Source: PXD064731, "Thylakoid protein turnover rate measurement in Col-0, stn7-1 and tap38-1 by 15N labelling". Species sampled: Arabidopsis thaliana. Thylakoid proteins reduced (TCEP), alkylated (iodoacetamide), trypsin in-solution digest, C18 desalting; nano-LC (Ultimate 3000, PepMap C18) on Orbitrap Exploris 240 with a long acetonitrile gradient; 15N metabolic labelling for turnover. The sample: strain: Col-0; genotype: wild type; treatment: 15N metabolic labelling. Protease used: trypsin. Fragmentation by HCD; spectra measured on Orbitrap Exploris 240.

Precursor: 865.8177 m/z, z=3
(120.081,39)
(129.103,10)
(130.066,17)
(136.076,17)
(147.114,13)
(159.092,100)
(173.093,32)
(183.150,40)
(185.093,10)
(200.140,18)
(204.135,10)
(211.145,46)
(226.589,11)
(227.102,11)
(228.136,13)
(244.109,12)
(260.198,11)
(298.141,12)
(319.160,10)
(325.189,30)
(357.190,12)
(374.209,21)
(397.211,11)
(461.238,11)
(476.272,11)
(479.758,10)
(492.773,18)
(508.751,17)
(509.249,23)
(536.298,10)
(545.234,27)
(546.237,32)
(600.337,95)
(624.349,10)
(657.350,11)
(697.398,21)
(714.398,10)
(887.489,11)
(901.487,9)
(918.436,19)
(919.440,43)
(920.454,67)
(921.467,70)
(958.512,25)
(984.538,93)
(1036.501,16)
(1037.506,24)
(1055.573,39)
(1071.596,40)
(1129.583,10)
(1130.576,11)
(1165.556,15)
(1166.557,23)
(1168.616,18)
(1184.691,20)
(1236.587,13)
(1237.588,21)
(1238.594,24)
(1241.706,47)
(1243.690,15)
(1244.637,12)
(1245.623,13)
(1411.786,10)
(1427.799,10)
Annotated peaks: 120.081 (immonium F) | 129.103 (y(1)-H2O) | 147.114 (y(1)) | 159.092 (immonium W) | 183.150 (int IP-CO) | 185.093 (int PS) | 200.140 (int LN-CO) | 204.135 (y(2)) | 211.145 (int IP) | 228.136 (int LN) | 244.109 (int GW) | 319.160 (y(3)) | 357.190 (int IGW) | 397.211 (int PAIN[Deamidated]) | 479.758 (b(9)(2+)) | 492.773 (y(10)(2+)) | 536.298 (b(10)(2+)) | 600.337 (y(6)) | 697.398 (b(6)) | 714.398 (b(13)(2+)) | 887.489 (y(9)) | 901.487 (b(8)) | 958.512 (b(9)) | 984.538 (y(10)) | 1055.573 (y(11)) | 1071.596 (b(10)) | 1184.691 (b(11)) | 1241.706 (b(12)) | 1427.799 (b(13))
Candidate: RDLNVVGFGLIGWLAPSSIPAIN[Deamidated]GK (0.98)
Chemical formula: C120H191N31O33 | Error: +3.5 ppm | Intensity explained: 52% | Bonds covered: 14 of 24 | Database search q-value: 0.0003